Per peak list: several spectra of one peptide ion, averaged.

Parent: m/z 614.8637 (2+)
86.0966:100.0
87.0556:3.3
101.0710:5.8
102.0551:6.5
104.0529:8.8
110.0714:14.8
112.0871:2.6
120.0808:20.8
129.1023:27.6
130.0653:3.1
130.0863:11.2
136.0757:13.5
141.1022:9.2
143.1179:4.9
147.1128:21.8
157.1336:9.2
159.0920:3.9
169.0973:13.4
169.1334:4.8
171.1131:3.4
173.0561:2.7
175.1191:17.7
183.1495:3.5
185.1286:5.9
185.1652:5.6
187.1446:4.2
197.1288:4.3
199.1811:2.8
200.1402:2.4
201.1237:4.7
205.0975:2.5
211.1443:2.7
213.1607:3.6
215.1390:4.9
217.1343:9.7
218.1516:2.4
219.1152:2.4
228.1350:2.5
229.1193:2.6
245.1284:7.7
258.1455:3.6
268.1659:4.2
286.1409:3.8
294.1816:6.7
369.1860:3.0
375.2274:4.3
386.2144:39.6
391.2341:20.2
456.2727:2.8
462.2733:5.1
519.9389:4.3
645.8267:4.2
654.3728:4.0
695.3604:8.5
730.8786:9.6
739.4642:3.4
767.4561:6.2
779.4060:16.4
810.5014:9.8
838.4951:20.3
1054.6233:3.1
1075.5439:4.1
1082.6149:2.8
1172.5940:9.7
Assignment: RLWPTIAPFK, 99%
Modified residues: none
Monoisotopic mass: 1227.7128 Da
Explained intensity: 59%
Bond coverage: 6 of 9
Protein: ATP-dependent lipid A-core flippase (msbA, P60752)
Location: 15-24
Peak identities:
* 86.0966 = immonium L/I
* 112.0871 = immonium R-17
* 120.0808 = immonium F
* 129.1023 = y1-18
* 130.0863 = y1-17
* 141.1022 = AP-28 internal
* 147.1128 = y1
* 157.1336 = IA-28 internal
* 159.0920 = immonium W
* 169.0973 = AP internal
* 185.1286 = IA internal
* 187.1446 = TI-28 internal
* 197.1288 = TI-18 internal
* 215.1390 = TI internal
* 217.1343 = PF-28 internal
* 245.1284 = PF internal
* 294.1816 = y2
* 375.2274 = b6-18^2
* 391.2341 = y3
* 456.2727 = b3
* 462.2733 = y4
* 654.3728 = b5
* 739.4642 = a6
* 767.4561 = b6
* 810.5014 = a7
* 838.4951 = b7
* 1054.6233 = a9
* 1082.6149 = b9

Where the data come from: The sample was obtained from Escherichia coli. Method used for fragmentation: HCD.